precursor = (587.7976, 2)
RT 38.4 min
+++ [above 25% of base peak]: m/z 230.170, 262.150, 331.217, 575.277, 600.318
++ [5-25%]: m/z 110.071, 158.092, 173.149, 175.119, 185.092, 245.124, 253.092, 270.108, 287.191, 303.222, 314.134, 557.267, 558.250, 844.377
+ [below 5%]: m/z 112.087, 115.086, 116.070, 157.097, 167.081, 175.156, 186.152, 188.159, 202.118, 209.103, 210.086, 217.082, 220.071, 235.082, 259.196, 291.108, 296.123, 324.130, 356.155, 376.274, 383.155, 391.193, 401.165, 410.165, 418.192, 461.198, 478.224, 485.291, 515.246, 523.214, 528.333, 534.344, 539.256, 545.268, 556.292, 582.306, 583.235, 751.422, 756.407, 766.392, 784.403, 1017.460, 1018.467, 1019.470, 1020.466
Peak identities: 175.119 y1; 262.150 y2; 391.193 y3; 478.224 y4; 575.277 y5; 844.377 y8; 331.217 b1; 485.291 b3; 600.318 b4; 784.403 b6; 158.092 y1-NH3; 245.124 y2-NH3; 461.198 y4-NH3; 557.267 y5-H2O; 558.250 y5-NH3; 582.306 b4-H2O; 766.392 b6-H2O; 303.222 a1; 756.407 a6; 157.097 PS-CO internal; 167.081 PS-H2O internal; 185.092 PS internal; 217.082 SE internal; 270.108 PGD internal; 296.123 PSE-H2O internal; 314.134 PSE internal; 401.165 PSES internal; 583.235 PGDPSE internal; 112.087 imm R-NH3; 230.170 tag ion
What it could be:
1) (+229.16)-TPGDPSESR	near certain
PTMs: a TMT 6/10/11-plex tag on the N-terminus; Formula: C45[13C]4H80N13[15N]O19; Theoretical neutral mass: 1173.5829 Da; Mass error: -1.9 ppm; Matched intensity: 75%; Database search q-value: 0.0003

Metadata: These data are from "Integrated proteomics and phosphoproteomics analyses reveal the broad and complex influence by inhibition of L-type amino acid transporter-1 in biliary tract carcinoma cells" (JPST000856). Material from Homo sapiens was analysed. Experimental condition: strain: HuCCT1; material: biliary tract cancer cells; extract: whole proteome. Protease: trypsin. The mass spectrometer used for acquisition was Q Exactive.